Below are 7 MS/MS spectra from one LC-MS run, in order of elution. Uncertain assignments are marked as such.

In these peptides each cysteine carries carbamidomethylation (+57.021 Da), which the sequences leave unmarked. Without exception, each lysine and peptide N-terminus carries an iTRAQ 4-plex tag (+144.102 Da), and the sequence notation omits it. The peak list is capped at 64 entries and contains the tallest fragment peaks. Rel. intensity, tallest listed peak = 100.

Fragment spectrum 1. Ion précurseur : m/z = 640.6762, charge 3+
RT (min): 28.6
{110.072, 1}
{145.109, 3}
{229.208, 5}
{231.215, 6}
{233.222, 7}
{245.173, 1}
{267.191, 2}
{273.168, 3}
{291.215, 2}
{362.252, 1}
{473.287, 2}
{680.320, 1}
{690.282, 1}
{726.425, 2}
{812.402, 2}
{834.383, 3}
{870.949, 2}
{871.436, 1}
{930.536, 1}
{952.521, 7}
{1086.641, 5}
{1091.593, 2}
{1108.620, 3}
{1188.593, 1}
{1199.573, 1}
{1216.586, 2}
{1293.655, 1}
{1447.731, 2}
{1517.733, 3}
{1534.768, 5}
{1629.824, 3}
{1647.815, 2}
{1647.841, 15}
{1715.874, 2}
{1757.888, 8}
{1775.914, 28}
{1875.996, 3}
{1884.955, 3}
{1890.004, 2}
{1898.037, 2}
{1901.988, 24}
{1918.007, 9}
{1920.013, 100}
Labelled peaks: 291.215 [y1], 362.252 [y2], 930.536 [y7], 1086.641 [y8], 1447.731 [y11], 1534.768 [y12], 1647.841 [y13], 273.168 [b1], 473.287 [b3], 834.383 [b6], 1216.586 [b9], 1629.824 [b13], 1293.655 [y10-NH3], 1517.733 [y12-NH3], 245.173 [a1], 1920.013 [p], 110.072 [immonium H], 145.109 [whole tag]
Ranked matches:
1. QLSHSDRPELTQAK with a sodium ion in place of a proton (+21.982 Da) (unlocalised) | 90%

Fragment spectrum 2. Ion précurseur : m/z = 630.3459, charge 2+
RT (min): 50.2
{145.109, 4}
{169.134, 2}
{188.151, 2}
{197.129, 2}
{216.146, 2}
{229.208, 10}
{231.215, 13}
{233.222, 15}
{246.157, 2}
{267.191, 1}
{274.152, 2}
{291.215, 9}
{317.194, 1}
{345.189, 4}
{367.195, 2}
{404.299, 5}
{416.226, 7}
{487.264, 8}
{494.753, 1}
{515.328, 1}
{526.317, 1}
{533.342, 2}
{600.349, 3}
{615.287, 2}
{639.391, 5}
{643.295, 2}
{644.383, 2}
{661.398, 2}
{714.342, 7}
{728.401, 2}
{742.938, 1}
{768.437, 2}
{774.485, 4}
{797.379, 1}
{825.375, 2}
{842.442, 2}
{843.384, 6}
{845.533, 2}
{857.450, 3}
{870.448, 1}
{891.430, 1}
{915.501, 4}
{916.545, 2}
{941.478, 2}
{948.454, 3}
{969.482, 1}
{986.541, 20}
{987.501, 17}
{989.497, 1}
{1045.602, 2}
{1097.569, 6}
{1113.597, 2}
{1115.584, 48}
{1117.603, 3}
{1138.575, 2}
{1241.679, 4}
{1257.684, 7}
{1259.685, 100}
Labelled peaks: none
Ranked matches: not identified

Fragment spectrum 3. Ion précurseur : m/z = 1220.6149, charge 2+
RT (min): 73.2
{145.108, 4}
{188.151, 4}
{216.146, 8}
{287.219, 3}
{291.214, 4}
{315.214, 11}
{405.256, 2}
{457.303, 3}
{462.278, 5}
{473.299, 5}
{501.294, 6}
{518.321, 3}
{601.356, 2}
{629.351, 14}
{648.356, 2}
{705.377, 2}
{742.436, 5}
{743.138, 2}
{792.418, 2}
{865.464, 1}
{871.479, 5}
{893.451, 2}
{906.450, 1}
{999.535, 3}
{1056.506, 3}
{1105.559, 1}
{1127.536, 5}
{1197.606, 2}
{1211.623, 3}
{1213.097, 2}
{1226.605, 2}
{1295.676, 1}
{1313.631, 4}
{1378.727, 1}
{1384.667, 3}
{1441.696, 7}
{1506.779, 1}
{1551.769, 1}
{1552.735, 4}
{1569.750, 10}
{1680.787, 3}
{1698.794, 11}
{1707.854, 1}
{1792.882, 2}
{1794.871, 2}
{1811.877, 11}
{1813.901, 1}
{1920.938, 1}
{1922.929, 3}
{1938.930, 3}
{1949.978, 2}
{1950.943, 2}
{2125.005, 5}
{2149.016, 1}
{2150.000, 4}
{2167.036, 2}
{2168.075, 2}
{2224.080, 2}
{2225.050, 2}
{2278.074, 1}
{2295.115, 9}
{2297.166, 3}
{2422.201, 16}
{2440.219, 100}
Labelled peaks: none
Ranked matches: no peptide assigned

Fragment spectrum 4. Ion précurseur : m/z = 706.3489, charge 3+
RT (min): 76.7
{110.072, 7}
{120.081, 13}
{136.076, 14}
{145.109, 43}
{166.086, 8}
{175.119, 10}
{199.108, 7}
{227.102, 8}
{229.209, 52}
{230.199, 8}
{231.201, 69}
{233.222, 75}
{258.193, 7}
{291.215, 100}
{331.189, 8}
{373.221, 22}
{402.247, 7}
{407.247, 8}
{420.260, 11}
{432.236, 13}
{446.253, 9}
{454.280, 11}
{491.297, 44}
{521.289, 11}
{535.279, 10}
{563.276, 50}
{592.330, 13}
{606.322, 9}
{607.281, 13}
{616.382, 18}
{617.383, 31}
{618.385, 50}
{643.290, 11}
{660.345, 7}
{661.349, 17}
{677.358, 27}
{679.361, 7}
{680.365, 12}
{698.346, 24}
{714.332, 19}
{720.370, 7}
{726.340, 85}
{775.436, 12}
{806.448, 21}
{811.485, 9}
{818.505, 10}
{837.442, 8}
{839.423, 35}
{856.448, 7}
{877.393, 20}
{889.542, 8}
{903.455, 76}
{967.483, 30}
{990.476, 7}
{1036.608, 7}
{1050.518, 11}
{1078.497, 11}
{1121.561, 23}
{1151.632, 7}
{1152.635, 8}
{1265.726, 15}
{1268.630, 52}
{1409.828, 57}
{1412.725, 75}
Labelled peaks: 291.215 [y1], 420.260 [y2], 491.297 [y3], 606.322 [y4], 677.358 [y5], 903.455 [y7], 331.189 [b1], 432.236 [b2], 563.276 [b3], 726.340 [b4], 839.423 [b5], 967.483 [b6], 402.247 [y2-H2O], 535.279 [a3], 698.346 [a4], 136.076 [immonium Y], 145.109 [whole tag]
Ranked matches:
1. WTMYIQVM(ox)PEADAEK with an M+1 precursor | 99%
Elemental formula: C89[13C]6H146N20[15N]2O28S2

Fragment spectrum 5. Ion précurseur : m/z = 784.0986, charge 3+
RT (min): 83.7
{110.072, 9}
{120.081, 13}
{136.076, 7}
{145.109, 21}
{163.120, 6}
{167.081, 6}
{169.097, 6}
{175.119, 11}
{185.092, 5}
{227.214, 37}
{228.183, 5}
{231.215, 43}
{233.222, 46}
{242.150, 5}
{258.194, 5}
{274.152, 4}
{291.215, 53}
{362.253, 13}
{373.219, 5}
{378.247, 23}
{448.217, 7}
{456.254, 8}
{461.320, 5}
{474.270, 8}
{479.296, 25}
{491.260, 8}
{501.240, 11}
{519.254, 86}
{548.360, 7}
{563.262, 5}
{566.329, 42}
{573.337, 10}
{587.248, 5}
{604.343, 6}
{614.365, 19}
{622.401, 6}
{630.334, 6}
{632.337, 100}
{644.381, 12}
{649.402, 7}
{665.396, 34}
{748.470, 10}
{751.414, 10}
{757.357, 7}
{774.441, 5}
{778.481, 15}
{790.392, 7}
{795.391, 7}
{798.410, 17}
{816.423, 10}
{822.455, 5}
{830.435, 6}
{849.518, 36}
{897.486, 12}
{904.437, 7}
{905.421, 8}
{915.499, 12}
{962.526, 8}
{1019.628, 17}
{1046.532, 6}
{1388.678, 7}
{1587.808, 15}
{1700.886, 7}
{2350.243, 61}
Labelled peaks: 291.215 [y1], 378.247 [y2], 479.296 [y3], 566.329 [y4], 665.396 [y5], 778.481 [y6], 849.518 [y7], 1019.628 [y9], 519.254 [b4], 632.337 [b5], 816.423 [b7], 915.499 [b8], 1046.532 [b9], 1388.678 [b13], 501.240 [b4-H2O], 798.410 [b7-H2O], 897.486 [b8-H2O], 491.260 [a4], 604.343 [a5], 167.081 [int PS-H2O], 185.092 [int PS], 242.150 [int GIA], 587.248 [int PSVMN(deam)G], 145.109 [whole tag]
Ranked matches:
1. ASSEIPSVMN(deam)GLGIAIVSTSK | 90%
Elemental formula: C96[13C]6H176N24[15N]2O34S | Mass error: +1.5 ppm

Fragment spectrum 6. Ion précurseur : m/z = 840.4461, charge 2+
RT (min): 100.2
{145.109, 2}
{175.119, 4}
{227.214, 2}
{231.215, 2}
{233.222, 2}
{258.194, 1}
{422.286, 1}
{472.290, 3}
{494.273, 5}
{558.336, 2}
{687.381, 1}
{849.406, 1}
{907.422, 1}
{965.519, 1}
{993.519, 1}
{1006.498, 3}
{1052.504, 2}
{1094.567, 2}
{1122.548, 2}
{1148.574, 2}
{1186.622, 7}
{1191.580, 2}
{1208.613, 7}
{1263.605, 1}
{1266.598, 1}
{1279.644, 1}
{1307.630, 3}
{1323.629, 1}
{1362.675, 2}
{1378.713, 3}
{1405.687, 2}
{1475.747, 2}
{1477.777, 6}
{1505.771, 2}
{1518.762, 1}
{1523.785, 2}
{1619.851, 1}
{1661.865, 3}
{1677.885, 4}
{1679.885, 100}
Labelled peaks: 175.119 [y1], 558.336 [y6], 687.381 [y7], 1208.613 [y11], 1323.629 [y12], 258.194 [b1], 472.290 [b3], 993.519 [b7], 1122.548 [b8], 1307.630 [b11], 1505.771 [b13], 1191.580 [y11-NH3], 1405.687 [y13-NH3], 965.519 [a7], 1094.567 [a8], 1279.644 [a11], 1477.777 [a13], 1679.885 [p], 145.109 [whole tag]
Ranked matches:
1. IVDWLAEEAGGVVR and a sodium ion in place of a proton (+21.982 Da), position not fixed by the fragments | 90%

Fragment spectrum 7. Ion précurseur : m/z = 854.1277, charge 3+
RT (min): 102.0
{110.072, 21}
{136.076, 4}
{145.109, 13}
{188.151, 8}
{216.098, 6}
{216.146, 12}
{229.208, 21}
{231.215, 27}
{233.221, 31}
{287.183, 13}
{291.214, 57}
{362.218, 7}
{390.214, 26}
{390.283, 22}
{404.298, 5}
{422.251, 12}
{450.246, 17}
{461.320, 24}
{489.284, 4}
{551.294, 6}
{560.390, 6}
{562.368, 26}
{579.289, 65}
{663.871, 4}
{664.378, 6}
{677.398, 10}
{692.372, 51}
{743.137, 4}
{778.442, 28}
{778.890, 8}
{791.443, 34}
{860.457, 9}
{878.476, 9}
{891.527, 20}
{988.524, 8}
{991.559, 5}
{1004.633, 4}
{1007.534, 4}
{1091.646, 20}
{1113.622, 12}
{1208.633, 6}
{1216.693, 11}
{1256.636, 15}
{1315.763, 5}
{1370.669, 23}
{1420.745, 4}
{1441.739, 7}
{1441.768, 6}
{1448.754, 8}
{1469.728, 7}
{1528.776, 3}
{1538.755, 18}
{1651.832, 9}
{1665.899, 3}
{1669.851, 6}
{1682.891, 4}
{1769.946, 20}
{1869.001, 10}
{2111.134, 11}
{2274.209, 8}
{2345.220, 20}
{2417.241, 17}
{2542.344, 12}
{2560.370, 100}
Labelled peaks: 291.214 [y1], 390.283 [y2], 461.320 [y3], 562.368 [y4], 677.398 [y5], 778.442 [y6], 891.527 [y7], 1091.646 [y9], 1441.768 [y12], 1682.891 [y14], 1769.946 [y15], 1869.001 [y16], 991.559 [y17²⁺], 2111.134 [y18], 2274.209 [y19], 2345.220 [y20], 216.146 [b1], 287.183 [b2], 450.246 [b3], 579.289 [b4], 692.372 [b5], 791.443 [b6], 878.476 [b7], 1256.636 [b10], 1370.669 [b11], 1469.728 [b12], 1669.851 [b14], 1665.899 [y14-NH3], 860.457 [b7-H2O], 988.524 [b8-H2O], 1538.755 [b13-H2O], 1651.832 [b14-H2O], 188.151 [a1], 422.251 [a3], 551.294 [a4], 664.378 [a5], 1441.739 [a12], 2560.370 [p], 216.098 [int SQ], 136.076 [immonium Y], 145.109 [whole tag]
Ranked matches:
1. AAYEIVSQLDNVSILTDTAVK and a sodium ion in place of a proton (+21.982 Da), position not fixed by the fragments | 90%

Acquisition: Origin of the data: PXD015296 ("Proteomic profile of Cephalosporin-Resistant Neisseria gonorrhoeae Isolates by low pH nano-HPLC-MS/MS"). The material is from Neisseria gonorrhoeae. Sample conditions: material: cells; medium: GC agar; time: 20 h growth; extract: whole-cell lysate, tryptic peptides; itraq channels: reference strain ATCC 49226 (114) and three cephalosporin-resistant clinical isolates (115, 116, 117). enzyme=trypsin. The measurements were made on Q Exactive.